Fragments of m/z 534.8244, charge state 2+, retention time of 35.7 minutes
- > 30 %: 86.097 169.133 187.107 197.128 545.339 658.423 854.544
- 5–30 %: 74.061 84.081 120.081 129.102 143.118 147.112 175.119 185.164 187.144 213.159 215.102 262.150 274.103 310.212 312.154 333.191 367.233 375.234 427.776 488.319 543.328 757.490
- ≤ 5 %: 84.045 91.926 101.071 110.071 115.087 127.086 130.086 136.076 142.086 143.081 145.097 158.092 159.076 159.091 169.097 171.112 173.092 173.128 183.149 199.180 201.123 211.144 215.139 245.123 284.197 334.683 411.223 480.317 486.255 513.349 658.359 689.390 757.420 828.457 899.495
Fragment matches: 175.12 (y1 +R), 262.15 (y2 +S), 375.23 (y3 +I), 488.32 (y4 +L), 545.34 (y5 +G), 658.42 (y6 +I), 757.49 (y7 +V), 854.54 (y8 +P), 427.78 (y8^2+), 215.10 (b2 +DV), 312.15 (b3 +P), 411.22 (b4 +V), 158.09 (y1-NH3), 245.12 (y2-NH3), 187.11 (a2), 143.12 (IG-CO internal), 169.13 (VP-CO internal), 171.11 (IG internal), 173.13 (IS-CO internal), 185.16 (VI-CO internal), 197.13 (VP internal), 201.12 (IS internal), 213.16 (VI internal), 284.20 (IGL internal), 310.21 (PVI internal), 367.23 (PVIG internal), 480.32 (PVIGL internal), 86.10 (immonium L/I)
Top hit: DVPVIGLISR
P(correct): 99%
Chemical formula: C48H85N13O14
Precursor error: +0.3 ppm
Intensity explained: 80%
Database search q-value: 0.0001
Protein match: Glycogen synthase (glgA, A3DEY7)
Position in protein: 300-309
Order not fixed by the main ion series: D1-V2

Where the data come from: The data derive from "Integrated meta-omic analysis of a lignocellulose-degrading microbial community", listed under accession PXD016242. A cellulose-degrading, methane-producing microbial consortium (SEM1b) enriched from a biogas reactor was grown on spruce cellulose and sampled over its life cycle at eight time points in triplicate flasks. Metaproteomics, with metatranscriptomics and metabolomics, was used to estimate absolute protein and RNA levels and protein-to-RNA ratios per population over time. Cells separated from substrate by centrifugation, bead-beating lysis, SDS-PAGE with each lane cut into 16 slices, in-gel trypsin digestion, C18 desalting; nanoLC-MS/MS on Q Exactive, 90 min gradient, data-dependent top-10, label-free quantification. Sample conditions: organism: SEM1b microbial consortium (Ruminiclostridium thermocellum, Coprothermobacter proteolyticus, Methanothermobacter thermautotrophicus and others); material: cells from culture; medium: spruce cellulose medium; time: 18 h. Digest: trypsin. The peptide ions were fragmented by HCD; the mass spectrometer was Q Exactive.